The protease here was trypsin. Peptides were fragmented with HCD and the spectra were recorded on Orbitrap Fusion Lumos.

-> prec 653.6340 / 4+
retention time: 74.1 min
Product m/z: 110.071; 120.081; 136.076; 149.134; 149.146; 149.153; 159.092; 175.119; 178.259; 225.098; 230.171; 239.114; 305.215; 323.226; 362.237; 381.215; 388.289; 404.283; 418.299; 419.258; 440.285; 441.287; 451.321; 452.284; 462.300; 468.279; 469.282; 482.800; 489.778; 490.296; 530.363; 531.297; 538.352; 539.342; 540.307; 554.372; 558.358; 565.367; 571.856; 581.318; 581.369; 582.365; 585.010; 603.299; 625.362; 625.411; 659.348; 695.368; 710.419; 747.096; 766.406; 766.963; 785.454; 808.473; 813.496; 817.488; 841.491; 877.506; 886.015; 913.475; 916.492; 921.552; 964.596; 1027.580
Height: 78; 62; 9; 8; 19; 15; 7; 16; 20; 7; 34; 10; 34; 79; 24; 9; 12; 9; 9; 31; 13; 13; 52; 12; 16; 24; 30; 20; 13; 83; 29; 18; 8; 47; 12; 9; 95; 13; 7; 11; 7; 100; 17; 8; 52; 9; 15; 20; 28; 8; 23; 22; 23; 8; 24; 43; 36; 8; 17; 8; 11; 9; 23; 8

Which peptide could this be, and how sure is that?
[TMTpro]-GPVPWHTINLDLPPYK[TMTpro]R
Certainty: very strong
Competing matches: none found

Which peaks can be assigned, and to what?
m/z 175.119: y1+
m/z 964.596: y5+
m/z 482.800: y5++
m/z 539.342: y6++
m/z 766.963: y10++
m/z 817.488: y11++
m/z 886.015: y12++
m/z 1027.580: y14++
m/z 362.237: b1+
m/z 558.358: b3+
m/z 841.491: b5+
m/z 489.778: b6++
m/z 540.307: b7++
m/z 808.473: y11-H2O++
m/z 877.506: y12-NH3++
m/z 531.297: b7-H2O++
m/z 530.363: a3+
m/z 813.496: a5+
m/z 110.071: Imm-H
m/z 136.076: Imm-Y
m/z 159.092: Imm-W
m/z 305.215: intact tag